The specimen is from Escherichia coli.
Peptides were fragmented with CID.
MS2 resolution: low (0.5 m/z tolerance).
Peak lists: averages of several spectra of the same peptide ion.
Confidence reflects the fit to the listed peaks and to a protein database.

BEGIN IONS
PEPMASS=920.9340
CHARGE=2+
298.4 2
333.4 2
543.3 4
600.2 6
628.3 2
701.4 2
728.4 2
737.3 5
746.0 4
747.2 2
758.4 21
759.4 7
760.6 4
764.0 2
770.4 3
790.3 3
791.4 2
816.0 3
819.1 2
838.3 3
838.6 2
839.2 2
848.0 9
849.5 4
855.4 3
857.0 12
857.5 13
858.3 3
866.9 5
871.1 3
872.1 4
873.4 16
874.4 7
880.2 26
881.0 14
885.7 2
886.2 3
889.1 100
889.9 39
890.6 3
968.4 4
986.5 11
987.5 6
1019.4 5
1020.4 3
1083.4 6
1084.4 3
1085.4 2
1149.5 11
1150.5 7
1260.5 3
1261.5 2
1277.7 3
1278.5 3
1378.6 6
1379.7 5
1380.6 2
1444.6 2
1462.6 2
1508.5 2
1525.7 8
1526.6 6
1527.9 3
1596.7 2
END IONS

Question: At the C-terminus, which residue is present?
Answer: Residue: lysine (K).

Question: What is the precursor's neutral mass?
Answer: 1839.853 Da = 2 × (m/z − 1.00728).

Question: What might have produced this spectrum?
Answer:
  M[+15.9949]PAM[+15.9949]TQYIDGTGPLWK	0.99

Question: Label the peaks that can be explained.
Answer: 543.3 (y4) | 600.2 (y5) | 701.4 (y6) | 758.4 (y7) | 759.4 (y7 isotope) | 838.3 (b7-NH3) | 873.4 (y8) | 874.4 (y8 isotope) | 968.4 (b8) | 986.5 (y9) | 987.5 (y9 isotope) | 1083.4 (b9) | 1084.4 (b9 isotope) | 1149.5 (y10) | 1150.5 (y10 isotope) | 1260.5 (y11-NH3) | 1261.5 (y11-NH3 isotope) | 1277.7 (y11) | 1525.7 (y13) | 1526.6 (y13 isotope) | 1596.7 (y14)